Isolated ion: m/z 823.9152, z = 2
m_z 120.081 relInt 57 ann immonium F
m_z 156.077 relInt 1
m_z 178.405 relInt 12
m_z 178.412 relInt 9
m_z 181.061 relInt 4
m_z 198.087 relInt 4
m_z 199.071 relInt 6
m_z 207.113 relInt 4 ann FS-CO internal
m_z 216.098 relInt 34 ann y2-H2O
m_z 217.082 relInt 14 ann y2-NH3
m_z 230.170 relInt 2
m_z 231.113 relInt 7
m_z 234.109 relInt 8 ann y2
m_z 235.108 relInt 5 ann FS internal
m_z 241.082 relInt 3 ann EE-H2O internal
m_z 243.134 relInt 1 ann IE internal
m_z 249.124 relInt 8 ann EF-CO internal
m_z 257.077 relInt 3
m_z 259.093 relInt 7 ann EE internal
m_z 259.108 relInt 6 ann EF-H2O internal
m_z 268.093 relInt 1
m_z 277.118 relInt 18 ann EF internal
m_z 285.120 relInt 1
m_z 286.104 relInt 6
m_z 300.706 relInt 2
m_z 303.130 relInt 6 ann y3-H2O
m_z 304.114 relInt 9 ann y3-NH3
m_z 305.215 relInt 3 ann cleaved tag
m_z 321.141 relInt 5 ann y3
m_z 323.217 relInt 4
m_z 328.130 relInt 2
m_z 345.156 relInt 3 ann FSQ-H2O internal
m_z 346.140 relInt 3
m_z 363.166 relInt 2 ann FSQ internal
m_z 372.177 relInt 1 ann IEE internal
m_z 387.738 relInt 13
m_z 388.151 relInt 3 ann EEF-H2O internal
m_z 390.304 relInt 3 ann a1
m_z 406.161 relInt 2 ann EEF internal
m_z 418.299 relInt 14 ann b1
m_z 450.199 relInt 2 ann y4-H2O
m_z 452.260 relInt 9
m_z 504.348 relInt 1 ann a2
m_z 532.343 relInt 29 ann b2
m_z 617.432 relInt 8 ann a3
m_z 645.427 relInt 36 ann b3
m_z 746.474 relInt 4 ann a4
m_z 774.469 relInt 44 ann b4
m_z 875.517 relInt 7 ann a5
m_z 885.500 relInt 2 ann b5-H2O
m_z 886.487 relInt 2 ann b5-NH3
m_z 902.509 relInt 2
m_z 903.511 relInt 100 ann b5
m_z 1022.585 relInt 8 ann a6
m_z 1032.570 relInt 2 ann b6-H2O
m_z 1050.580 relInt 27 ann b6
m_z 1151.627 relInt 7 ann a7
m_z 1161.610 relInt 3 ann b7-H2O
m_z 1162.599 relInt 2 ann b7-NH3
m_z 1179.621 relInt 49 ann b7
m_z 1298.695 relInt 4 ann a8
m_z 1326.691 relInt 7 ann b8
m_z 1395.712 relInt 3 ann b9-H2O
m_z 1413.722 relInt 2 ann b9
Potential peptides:
1. (tmtpro)-LNIEEFEFSQS (prob. 99%)
Elemental formula: C68[13C]7H112N14[15N]2O25
Calculated mass: 1645.8160 Da
Backbone bonds with an ion: 9 of 10
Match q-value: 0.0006
Protein match: Bleomycin hydrolase (BLMH, Q13867)
Position in protein: 90-100
Species: Homo sapiens
Precursor neutral mass: 1645.816 Da
Cleavage: one end was not made by the enzyme
Residues the ladder does not order: Q10-S11

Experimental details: The sample was sourced from Homo sapiens. Proteins were subjected to digestion with trypsin. Spectra from Orbitrap Fusion Lumos, fragmentation method HCD.